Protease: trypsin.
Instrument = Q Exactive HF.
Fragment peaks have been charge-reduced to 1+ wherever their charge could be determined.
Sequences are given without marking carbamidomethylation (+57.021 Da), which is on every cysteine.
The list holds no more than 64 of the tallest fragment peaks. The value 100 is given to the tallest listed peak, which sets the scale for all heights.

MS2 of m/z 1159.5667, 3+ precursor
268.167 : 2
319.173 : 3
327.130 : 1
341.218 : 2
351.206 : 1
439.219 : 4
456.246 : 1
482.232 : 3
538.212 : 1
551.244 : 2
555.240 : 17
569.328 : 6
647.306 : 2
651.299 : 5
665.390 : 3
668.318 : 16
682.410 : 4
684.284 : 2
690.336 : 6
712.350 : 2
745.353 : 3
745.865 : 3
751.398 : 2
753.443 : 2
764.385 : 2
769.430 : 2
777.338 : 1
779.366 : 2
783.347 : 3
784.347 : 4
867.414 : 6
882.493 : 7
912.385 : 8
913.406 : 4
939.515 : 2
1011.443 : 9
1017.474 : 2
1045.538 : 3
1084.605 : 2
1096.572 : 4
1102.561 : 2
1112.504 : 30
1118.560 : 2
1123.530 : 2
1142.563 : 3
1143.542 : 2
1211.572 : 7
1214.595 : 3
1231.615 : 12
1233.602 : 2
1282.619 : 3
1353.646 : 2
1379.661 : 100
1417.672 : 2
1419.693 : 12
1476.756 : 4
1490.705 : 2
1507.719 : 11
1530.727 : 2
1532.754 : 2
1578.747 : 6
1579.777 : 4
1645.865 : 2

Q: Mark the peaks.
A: 1379.661 (y12) | 1112.504 (y9) | 555.240 (PDNLD internal) | 668.318 (y5) | 1231.615 (b11) | 1507.719 (y13) | 1011.443 (y8) | 912.385 (y7) | 882.493 (b8) | 1211.572 (y10) | 569.328 (b5) | 1578.747 (y14) | 690.336 (y12 2+) | 651.299 (y5-NH3) | 439.219 (b4-NH3) | 682.410 (b6) | 1282.619 (y11) | 482.232 (y4) | 745.353 (y13-H2O 2+) | 665.390 (b6-NH3) | 1214.595 (b11-NH3) | 319.173 (y3) | 783.347 (y6) | 1102.561 (b10) | 341.218 (b3) | 268.167 (PAV internal) | 939.515 (b9) | 1490.705 (y13-NH3) | 1123.530 (y20 2+) | 1353.646 (y24-H2O 2+) | 753.443 (b7) | 456.246 (b4) | 327.130 (PDN internal)

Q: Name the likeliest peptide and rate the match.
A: QVIDLLAEGYEPDNLDIAQPAVTVEDWYSGR [0.99]